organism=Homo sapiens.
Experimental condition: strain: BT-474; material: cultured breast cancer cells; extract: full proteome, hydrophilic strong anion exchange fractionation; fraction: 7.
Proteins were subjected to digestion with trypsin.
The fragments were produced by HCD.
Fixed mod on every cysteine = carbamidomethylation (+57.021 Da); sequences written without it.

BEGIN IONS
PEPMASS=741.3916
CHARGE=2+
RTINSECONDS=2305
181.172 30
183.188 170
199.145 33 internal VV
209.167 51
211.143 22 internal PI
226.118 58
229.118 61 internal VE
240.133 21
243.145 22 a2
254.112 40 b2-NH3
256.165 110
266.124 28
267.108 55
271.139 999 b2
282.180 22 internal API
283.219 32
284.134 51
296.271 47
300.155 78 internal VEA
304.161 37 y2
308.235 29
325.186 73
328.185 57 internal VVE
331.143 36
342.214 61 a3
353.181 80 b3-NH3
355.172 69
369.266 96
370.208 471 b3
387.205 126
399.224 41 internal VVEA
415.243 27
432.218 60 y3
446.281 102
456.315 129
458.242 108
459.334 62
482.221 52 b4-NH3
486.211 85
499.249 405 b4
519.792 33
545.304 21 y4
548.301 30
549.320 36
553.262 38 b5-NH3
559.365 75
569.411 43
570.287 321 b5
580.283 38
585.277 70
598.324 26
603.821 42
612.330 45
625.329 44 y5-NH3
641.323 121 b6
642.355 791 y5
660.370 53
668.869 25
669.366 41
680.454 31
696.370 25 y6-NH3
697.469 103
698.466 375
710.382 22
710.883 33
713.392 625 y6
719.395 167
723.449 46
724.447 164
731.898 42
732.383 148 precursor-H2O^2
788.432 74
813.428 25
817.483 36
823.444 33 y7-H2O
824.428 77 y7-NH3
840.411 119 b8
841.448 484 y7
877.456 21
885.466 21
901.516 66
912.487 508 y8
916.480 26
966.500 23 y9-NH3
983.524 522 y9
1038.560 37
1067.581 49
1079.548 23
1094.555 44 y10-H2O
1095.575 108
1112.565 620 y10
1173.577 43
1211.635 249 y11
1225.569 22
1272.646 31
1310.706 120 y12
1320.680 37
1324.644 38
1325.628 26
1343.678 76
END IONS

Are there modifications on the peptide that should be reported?
Yes. What should be reported: carbamylation on the N-terminus.

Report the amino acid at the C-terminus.
Arginine (R).

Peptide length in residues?
Length: 13 residues.

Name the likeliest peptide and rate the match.
(+43.01)-QVVEAAQAPIQER
Posterior probability: 0.99

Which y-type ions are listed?
y2, y3, y4, y5, y6, y7, y8, y9, y10, y11 and y12.

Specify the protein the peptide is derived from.
Ladinin-1 (LAD1, O00515), residues 100 to 112.